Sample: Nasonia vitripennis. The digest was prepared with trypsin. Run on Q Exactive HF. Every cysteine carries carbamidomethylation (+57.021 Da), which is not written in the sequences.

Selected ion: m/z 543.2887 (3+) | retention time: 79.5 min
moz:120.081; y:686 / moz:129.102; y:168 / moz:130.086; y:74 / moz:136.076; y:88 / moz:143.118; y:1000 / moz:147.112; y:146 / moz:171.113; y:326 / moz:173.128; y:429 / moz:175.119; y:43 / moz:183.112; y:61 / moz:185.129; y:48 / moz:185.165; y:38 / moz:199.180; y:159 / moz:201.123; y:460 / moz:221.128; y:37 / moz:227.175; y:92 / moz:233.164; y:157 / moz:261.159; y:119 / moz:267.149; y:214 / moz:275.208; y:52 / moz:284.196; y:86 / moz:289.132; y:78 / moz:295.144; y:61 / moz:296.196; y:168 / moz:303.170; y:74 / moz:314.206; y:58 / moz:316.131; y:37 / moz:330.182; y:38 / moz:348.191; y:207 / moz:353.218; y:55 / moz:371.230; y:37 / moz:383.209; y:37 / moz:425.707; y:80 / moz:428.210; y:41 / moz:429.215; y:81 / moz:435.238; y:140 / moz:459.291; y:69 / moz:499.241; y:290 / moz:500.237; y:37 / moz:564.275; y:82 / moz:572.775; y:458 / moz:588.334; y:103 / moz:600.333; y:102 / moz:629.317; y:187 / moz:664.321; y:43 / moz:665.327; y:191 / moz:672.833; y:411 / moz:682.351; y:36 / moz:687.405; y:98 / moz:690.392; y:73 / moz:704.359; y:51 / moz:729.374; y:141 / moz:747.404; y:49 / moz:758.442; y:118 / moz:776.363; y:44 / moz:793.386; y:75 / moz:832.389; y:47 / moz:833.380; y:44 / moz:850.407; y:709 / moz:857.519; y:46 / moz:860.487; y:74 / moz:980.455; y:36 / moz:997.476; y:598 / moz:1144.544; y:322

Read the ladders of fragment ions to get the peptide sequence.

Neutral precursor mass: 1626.844 Da, from m/z 543.2887 at charge 3+.

The y ladder begins at 19.018 (water plus a proton) and is read from the C-terminus:
y1 147.112: +128.094 = K
y2 275.208: +128.096 = K
y3 435.238: +160.030 = C(+57.02)
y4 564.275: +129.037 = E
y5 665.327: +101.052 = T
y6 793.386: +128.059 = Q
y7 850.407: +57.021 = G
y8 997.476: +147.069 = F
y9 1144.544: +147.068 = F
The gap from the last y ion to the whole peptide (MH+) is 483.31, which corresponds to a stretch that the mass alone does not identify

b ladder from the N-terminus, baseline proton = 1.007:
b2 171.113: +170.106 = perhaps A + V, or G + L/I (order unknown)
b3 284.196: +113.083 = L/I
b4 371.230: +87.034 = S

Across the two ladders, b 371.230 to the complement of y 1144.544: 113.08 = L/I

Putting the steps together: <gap 170.106>LSLFFGQTECKK. This is not a full sequence. L stands for leucine or isoleucine, which have the same mass.

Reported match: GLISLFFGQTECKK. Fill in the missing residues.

170.106: GL, 170.106 by calculation
Whole peptide: calculated 1626.844 Da, measured 1626.844.

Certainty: near certain, 99%
Assignments: y1 at 147.112 | y2 at 275.208 | y3 at 435.238 | y4 at 564.275 | y5 at 665.327 | y6 at 793.386 | y7 at 850.407 | y7(2+) at 425.707 | y8 at 997.476 | y8(2+) at 499.241 | y9 at 1144.544 | y9(2+) at 572.775 | y10(2+) at 629.317 | y11(2+) at 672.833 | y12(2+) at 729.374 | b2 at 171.113 | b3 at 284.196 | b4 at 371.230 | y1-H2O at 129.102 | y1-NH3 at 130.086 | y6-NH3 at 776.363 | y7-H2O at 832.389 | y7-NH3 at 833.380 | y8-NH3 at 980.455 | y11-NH3(2+) at 664.321 | b4-H2O at 353.218 | a2 at 143.118 | internal IS-CO at 173.128 | internal IS-H2O at 183.112 | internal LI-CO at 199.180 | internal IS at 201.123 | internal LI at 227.175 | internal LF-CO at 233.164 | internal LF at 261.159 | internal FF-CO at 267.149 | internal CK at 289.132 | internal FF at 295.144 | internal LIS-H2O at 296.196 | internal LIS at 314.206 | internal SLF-H2O at 330.182 | internal SLF at 348.191 | imm F at 120.081
Apparently also in the isolation window: NSQLASVAVAVEGAALK (3+), giving y5 at 459.291 | y6 at 588.334 | y7 at 687.405 | y8 at 758.442